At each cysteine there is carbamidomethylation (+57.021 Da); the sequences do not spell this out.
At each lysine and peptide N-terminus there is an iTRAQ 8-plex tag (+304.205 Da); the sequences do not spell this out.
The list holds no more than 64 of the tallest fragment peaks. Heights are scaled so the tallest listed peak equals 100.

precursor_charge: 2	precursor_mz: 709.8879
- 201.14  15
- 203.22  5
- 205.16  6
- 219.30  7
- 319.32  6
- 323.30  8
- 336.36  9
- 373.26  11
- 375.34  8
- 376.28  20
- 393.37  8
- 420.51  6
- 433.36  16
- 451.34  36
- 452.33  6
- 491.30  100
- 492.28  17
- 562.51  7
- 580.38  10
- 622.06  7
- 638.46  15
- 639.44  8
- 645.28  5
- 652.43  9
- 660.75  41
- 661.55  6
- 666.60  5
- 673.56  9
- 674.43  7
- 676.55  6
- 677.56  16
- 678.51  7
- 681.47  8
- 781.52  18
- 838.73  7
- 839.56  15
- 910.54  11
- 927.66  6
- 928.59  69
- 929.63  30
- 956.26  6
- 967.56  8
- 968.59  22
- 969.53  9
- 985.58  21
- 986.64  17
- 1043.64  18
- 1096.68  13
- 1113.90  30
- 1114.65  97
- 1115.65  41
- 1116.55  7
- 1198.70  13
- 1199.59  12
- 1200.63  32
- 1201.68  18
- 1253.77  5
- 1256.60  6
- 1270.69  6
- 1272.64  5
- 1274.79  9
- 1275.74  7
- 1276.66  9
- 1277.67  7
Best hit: ADFSNEK 95%
Modified residues: only the fixed ones | Precursor error: -3.5 ppm | Bonds covered: 5 of 6
Assignments: b1 (376.28), y1-H2O (433.36), y1 (451.34), y1 iso1 (452.33), b2 (491.30), b2 iso1 (492.28), y2-H2O (562.51), y2 (580.38), b3 (638.46), b3 iso1 (639.44), y3-H2O (676.55), y4 (781.52), b5 (839.56), y5-H2O (910.54), y5 (928.59), y5 iso1 (929.63), b6 (968.59), b6 iso1 (969.53), y6 (1043.64)

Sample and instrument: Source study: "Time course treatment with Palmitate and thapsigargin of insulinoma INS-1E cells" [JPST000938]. Sample from Rattus rattus. Sample details: material: INS-1E insulinoma cells; strain: INS-1E. The peptides come from proteins digested with trypsin. The instrument was LTQ Orbitrap Velos, and the fragmentation method was CID. Fragment m/z values are accurate only to about 0.5.